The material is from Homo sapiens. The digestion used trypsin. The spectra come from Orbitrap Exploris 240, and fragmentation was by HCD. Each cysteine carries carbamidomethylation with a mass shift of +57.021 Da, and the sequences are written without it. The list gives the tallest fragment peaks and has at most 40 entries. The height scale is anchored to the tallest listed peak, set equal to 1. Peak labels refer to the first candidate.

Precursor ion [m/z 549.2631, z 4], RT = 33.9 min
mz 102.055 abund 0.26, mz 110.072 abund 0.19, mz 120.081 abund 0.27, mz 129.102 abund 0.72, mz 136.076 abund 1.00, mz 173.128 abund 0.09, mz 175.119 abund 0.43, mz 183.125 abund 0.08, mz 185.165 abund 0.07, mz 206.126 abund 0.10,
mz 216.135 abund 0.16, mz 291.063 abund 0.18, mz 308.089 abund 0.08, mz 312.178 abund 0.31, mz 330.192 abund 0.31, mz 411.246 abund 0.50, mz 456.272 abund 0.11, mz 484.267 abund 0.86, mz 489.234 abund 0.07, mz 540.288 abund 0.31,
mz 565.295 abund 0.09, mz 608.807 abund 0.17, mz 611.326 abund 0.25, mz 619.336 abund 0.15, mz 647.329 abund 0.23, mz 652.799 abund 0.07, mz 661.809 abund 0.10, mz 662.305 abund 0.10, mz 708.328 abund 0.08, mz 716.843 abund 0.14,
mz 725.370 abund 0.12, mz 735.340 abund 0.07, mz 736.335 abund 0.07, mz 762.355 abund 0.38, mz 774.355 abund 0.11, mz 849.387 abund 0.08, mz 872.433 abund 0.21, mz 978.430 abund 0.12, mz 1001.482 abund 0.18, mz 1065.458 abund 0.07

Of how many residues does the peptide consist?
It contains 18 residues.

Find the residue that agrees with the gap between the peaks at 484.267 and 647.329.
With a residue mass of 163.063, tyrosine (Y) matches the gap of 163.062.

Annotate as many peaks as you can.
175.119 y1 +R; 312.178 y2 +H; 411.246 y3 +V; 206.126 y3++; 540.288 y4 +E; 611.326 y5 +A; 725.370 y6 +N; 872.433 y7 +F; 1001.482 y8 +E; 565.295 y9++ +K; 608.807 y10++ +S; 716.843 y12++ +SE; 774.355 y13++ +D; 183.125 b1 +(+26.02)-R; 330.192 b2 +F; 484.267 b4 +PG; 647.329 b5 +Y; 762.355 b6 +D; 849.387 b7 +S; 978.430 b8 +E; 1065.458 b9 +S; 661.809 b11++ +KE; 735.340 b12++ +F; 708.328 y12-NH3++; 652.799 b11-H2O++; 456.272 a4; 619.336 a5; 216.135 int SK; 102.055 imm(E); 110.072 imm(H); 120.081 imm(F); 136.076 imm(Y); 662.305 b11++ isotope

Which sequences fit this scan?
(+26.02)-RFPGYDSESKEFNAEVHR
Match confidence: 0.85
Next best: none of these - 0.15

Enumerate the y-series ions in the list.
y1, y2, y3, y4, y5, y6, y7, y8, y9, y10, y12 and y13.